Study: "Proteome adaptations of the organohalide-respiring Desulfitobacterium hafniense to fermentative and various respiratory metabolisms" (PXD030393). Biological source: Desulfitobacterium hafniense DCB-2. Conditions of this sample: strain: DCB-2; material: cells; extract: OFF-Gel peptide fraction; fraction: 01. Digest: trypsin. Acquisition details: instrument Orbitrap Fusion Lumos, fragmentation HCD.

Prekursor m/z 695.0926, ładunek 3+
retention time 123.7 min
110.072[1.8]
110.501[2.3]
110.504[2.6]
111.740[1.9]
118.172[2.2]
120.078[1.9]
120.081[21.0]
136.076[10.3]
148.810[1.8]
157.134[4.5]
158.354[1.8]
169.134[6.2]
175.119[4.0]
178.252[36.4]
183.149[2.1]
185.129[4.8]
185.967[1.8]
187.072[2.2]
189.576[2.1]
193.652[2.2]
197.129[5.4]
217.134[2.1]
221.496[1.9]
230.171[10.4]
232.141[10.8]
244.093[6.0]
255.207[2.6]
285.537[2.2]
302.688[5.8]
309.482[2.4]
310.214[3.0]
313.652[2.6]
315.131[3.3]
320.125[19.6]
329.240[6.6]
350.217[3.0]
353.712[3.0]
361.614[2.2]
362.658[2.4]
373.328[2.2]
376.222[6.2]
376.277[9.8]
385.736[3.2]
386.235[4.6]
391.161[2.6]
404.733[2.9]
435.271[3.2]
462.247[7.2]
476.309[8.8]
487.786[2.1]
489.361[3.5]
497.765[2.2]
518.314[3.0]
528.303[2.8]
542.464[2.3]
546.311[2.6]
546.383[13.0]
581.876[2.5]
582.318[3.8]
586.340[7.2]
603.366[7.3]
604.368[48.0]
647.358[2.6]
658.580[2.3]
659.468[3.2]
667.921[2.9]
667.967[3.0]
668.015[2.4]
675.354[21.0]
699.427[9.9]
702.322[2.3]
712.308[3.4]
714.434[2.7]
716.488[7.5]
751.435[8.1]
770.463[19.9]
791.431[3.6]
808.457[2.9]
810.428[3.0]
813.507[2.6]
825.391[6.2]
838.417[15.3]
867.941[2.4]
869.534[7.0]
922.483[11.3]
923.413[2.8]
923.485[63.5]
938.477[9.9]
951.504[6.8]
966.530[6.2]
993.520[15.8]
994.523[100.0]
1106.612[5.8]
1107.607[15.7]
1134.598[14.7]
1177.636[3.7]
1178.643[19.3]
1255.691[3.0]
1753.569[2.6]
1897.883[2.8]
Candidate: [TMT6plex]-GDIALAVADQALGLGIK[TMT6plex] - 0.90
Modifications: a TMT 6/10/11-plex tag on the N-terminus and a TMT 6/10/11-plex tag on K17; Precursor mass error: +5.1 ppm; Explained intensity: 12%; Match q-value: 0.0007; Source protein: Extracellular solute-binding protein family 5 (Dhaf_0035, B8FXZ9); Protein positions: 392-408; Organism: Desulfitobacterium hafniense; Precursor neutral mass: 2082.256 Da; Order not shown by the fragments: G1-A4, A8-L12
What each peak is:
376.28: y1
489.36: y2
546.38: y3
659.47: y4
716.49: y5
586.34: b4
699.43: b5
770.46: b6
869.53: b7
230.17: cleaved tag